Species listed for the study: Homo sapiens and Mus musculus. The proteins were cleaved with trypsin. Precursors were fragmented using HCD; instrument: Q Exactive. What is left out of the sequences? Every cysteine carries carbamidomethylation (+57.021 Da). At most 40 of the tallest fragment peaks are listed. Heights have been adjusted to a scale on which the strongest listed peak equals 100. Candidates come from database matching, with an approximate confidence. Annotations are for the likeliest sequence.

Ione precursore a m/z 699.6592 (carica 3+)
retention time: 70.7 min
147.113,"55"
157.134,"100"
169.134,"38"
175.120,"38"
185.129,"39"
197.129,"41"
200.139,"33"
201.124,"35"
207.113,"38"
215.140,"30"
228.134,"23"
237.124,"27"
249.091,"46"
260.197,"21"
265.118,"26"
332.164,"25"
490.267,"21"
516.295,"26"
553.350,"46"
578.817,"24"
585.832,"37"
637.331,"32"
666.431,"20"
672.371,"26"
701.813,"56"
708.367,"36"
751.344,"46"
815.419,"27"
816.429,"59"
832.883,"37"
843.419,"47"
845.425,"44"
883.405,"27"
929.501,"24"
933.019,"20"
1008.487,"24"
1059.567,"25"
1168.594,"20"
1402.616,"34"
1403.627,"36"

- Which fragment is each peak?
  147.113 y1 +K, 490.267 y5, 637.331 y6 +F, 708.367 y7 +A, 845.425 y8 +H, 1008.487 y9 +Y, 1402.616 y12 +SCF, 701.813 y12²⁺, 751.344 y13²⁺ +V, 832.883 y14²⁺ +Y, 883.405 y15²⁺ +T, 185.129 b2 +AI, 332.164 b3 +M[Oxidation], 237.124 y5-NH3²⁺, 157.134 a2, 249.091 internal M[Oxidation]T, 265.118 internal TY, 1403.627 y12 13C

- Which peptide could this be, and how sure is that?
  #1 AIM[Oxidation]TYVSCFYHAFSGAQK (prob. 99%)

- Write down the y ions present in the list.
  y1, y5, y6, y7, y8, y9, y12, y13, y14 and y15.

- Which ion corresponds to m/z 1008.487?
  The identity of the m/z 1008.487 peak is y9: the last 9 residues (YHAFSGAQK), charge 1+.

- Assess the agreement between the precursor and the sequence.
  That is an error of +3.0 ppm, since the calculated m/z is 699.6571.